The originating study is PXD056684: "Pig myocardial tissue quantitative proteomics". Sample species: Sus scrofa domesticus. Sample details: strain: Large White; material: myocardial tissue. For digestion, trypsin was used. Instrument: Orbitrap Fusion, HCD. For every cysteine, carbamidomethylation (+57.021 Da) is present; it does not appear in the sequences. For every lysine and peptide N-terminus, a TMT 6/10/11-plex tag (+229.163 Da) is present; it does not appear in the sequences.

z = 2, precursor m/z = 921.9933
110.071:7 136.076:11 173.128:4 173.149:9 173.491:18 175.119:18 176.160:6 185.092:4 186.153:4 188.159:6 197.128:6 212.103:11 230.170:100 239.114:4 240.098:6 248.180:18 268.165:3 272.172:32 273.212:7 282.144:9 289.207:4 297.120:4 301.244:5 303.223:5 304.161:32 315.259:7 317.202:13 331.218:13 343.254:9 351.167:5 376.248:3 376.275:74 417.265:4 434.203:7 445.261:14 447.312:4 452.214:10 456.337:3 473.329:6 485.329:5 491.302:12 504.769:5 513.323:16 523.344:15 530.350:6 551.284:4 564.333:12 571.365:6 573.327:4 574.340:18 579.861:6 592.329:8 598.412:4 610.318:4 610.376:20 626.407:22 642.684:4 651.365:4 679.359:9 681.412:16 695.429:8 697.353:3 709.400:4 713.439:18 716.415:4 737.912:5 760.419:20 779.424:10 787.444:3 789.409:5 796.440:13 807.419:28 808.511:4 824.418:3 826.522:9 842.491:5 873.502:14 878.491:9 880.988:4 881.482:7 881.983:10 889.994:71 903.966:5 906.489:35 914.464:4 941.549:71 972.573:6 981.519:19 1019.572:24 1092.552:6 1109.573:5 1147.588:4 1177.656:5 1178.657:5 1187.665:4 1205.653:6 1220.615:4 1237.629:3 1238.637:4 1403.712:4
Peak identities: 376.275 [y1 +K], 491.302 [y2 +D], 824.418 [y4 +WM(+15.99)], 331.218 [b1 +T], 445.261 [b2 +N], 592.329 [b3 +F], 679.359 [b4 +S], 807.419 [b5 +Q], 906.489 [b6 +V], 1019.572 [b7 +L], 1205.653 [b8 +W], 574.340 [y3-64], 760.419 [y4-64], 873.502 [y5-64], 972.573 [y6-64], 1187.665 [y8-64], 789.409 [b5-18], 1403.712 [b10-64], 303.223 [a1], 417.265 [a2], 564.333 [a3], 651.365 [a4], 779.424 [a5], 878.491 [a6], 1177.656 [a8], 889.994 [p-64^2], 230.170 [intact tag], 1178.657 [a8 M+1]
Candidates:
1. TNFSQVLWM(+15.99)DK (almost certain, 99%)
Modifications: oxidation on M9
Formula: C78[13C]8H133N17[15N]2O23S
Theoretical neutral mass: 1841.9752 Da
Precursor error: -1.7 ppm
Bonds covered: 10 of 10
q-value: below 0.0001
Observed mass: 1841.972 Da